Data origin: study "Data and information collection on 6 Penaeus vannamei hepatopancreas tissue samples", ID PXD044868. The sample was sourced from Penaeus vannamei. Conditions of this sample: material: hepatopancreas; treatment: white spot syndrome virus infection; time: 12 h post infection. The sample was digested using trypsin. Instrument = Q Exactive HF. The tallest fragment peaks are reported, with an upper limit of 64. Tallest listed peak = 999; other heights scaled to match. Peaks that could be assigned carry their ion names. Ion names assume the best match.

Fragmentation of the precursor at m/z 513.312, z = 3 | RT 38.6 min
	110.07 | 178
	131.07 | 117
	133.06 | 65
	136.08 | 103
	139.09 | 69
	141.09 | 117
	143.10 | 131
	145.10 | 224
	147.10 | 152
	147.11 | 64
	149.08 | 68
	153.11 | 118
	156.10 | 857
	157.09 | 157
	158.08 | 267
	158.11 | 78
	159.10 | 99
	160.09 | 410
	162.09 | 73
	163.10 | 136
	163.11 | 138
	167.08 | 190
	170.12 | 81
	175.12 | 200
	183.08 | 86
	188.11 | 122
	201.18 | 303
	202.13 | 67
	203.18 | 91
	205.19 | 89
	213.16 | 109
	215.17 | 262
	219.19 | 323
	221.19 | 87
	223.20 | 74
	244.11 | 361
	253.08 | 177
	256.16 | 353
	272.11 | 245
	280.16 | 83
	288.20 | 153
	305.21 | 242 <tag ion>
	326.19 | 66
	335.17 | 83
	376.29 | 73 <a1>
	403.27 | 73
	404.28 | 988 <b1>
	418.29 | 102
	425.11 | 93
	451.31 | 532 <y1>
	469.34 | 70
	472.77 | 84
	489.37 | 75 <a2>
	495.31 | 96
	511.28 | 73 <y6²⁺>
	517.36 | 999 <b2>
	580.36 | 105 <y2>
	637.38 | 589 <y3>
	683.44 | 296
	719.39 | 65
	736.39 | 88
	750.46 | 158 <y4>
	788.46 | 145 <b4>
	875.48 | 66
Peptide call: (+304.21)-VIPC(+71.04)IGEK(+304.21), medium, 75%